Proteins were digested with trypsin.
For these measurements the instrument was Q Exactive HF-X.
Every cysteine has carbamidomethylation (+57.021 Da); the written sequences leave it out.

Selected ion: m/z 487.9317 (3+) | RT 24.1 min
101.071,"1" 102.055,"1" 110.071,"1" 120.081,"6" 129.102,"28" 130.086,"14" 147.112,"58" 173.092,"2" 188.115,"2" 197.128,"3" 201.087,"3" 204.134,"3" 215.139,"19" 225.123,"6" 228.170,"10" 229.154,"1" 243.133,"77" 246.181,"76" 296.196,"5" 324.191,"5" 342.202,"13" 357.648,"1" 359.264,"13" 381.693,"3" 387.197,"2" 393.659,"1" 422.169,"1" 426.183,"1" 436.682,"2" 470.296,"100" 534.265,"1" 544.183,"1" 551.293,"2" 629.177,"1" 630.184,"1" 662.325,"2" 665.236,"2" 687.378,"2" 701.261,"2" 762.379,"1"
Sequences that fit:
* KGSNFQLNQLQGK (prob. 99%)
Formula: C63H104N20O20; Mass error: -0.2 ppm; Matched intensity: 24%
Fragment annotation: 101.071 imm(Q), 120.081 imm(F), 129.102 y1-H2O, 130.086 y1-NH3, 147.112 y1, 204.134 y2, 387.197 b4, 534.265 b5, 662.325 b6, 687.378 y6